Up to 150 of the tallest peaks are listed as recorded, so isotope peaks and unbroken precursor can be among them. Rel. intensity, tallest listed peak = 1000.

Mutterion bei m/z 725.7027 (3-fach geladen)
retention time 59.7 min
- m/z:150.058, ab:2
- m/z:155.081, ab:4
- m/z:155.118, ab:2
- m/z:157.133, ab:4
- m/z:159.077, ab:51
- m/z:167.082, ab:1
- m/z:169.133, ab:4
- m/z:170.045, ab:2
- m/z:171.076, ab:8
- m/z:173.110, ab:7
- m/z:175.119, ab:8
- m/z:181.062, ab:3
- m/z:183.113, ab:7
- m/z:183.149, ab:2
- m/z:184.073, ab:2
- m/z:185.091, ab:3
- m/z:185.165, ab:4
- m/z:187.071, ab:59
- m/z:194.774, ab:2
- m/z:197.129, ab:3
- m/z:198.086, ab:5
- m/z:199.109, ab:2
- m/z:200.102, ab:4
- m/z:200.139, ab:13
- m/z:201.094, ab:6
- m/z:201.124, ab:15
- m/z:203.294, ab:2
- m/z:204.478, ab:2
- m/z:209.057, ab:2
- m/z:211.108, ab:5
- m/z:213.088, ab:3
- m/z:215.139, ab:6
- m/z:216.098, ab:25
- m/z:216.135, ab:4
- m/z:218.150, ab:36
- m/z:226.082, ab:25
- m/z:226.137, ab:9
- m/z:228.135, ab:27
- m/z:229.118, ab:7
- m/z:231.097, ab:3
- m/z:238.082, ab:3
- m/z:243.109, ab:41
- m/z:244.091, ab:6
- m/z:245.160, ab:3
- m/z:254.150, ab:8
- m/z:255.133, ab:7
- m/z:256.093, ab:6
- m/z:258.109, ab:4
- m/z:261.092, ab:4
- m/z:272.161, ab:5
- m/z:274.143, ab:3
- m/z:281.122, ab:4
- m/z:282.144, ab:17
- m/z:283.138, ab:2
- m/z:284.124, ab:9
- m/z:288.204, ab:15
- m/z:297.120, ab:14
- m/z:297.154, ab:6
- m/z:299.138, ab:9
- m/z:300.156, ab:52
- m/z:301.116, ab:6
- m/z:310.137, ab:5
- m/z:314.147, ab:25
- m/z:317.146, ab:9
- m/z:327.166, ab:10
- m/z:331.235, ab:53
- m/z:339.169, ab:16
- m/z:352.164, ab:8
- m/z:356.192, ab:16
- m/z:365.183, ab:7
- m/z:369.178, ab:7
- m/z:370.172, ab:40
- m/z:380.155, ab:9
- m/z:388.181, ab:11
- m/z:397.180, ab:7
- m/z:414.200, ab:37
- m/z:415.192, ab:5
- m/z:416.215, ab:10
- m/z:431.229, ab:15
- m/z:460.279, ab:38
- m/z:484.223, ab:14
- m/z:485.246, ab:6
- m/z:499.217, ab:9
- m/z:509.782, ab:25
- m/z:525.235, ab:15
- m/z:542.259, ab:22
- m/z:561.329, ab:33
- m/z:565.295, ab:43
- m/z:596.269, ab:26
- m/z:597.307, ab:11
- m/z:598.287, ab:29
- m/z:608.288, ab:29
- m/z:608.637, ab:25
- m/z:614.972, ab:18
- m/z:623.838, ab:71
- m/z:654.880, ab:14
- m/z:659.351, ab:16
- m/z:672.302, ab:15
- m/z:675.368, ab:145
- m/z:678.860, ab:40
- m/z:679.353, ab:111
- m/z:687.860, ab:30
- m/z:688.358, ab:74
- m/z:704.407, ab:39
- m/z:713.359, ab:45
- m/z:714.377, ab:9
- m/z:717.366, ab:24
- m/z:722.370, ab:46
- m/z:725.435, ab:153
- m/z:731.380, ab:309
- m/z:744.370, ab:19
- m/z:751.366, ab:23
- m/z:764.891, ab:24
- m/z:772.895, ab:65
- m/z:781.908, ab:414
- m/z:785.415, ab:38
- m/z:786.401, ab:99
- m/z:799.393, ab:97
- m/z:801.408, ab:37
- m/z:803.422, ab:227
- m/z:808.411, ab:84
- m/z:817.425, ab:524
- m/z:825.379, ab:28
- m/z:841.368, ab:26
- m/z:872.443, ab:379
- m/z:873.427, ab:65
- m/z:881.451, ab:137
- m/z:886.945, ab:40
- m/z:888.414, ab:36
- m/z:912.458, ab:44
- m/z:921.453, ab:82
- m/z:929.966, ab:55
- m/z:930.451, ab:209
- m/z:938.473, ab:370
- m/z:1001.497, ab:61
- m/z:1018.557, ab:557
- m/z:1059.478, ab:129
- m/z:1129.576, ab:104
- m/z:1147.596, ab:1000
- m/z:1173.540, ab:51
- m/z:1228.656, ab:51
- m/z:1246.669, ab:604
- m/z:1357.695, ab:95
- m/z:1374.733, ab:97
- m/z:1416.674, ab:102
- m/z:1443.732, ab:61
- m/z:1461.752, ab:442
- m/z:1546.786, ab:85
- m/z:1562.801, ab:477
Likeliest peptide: DALNQATSQVESKQNTELAK
Estimated probability: 99%
Alternatives: none
Molecular formula: C89H151N27O36; Calculated monoisotopic mass: 2174.0815 Da; Bonds covered: 16 of 19; Protein: Ribosome-binding protein 1 (Rrbp1, Q99PL5); Position in protein: 1010-1029; Residues whose order the peaks leave open: D1-A2, S12-K13, A19-K20
Explained peaks: 1147.60 -> y10, 1246.67 -> y11, 1018.56 -> y9, 817.43 -> y15^2, 1562.80 -> y14, 1461.75 -> y13, 781.91 -> y14^2, 872.44 -> y16-H2O^2, 938.47 -> y17^2, 731.38 -> y13^2, 803.42 -> y7, 675.37 -> y6, 881.45 -> y16^2, 679.35 -> y12-NH3^2, 1129.58 -> y10-H2O, 786.40 -> y7-NH3, 1374.73 -> y12, 1357.70 -> y12-NH3, 808.41 -> y15-H2O^2, 623.84 -> y11^2, 772.90 -> y14-H2O^2, 1443.73 -> y13-H2O, 187.07 -> b2, 929.97 -> y17-NH3^2, 331.24 -> y3, 300.16 -> b3, 1228.66 -> y11-H2O, 159.08 -> a2, 722.37 -> y13-H2O^2, 565.30 -> y10-H2O^2, 243.11 -> NQ internal, 678.86 -> y12-H2O^2, 460.28 -> y4, 785.42 -> y7-H2O, 414.20 -> b4, 218.15 -> y2, 561.33 -> y5, 687.86 -> y12^2, 228.14 -> LN internal, 596.27 -> b6-NH3, 314.15 -> NQA internal, 509.78 -> y9^2, 216.10 -> SQ internal, 542.26 -> b5, 282.14 -> b3-H2O, 356.19 -> LNQ internal, 525.24 -> b5-NH3, 201.12 -> y2-NH3, 200.14 -> y2-H2O, 388.18 -> QATS internal, 416.22 -> TSQV internal, 317.15 -> TSQ internal, 299.14 -> TSQ-H2O internal, 229.12 -> VE internal, 397.18 -> b4-NH3, 211.11 -> VE-H2O internal, 415.19 -> NQAT internal, 272.16 -> a3, 198.09 -> SQ-H2O internal, 216.14 -> SK internal, 200.10 -> QA internal, 231.10 -> TE internal, 213.09 -> TE-H2O internal

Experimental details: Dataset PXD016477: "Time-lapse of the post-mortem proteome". Sample origin: Mus musculus. This study follows the proteome of the mouse mandible (dentary) through post-mortem time to see which cellular pathways persist or change after death. Dentaries from adult male mice kept at 21 °C after death were collected at 1, 3, 6, 24, 96, 168 and 720 h post-mortem, with three or four dentaries per time point, and compared by label-free spectral counting. The sample: strain: CBB6F1; material: mandible (dentary); genotype: wild type; treatment: post-mortem at 21 °C; time: 24 h post-mortem. The protein sample was treated with trypsin for digestion. Note that the instrument was Q Exactive.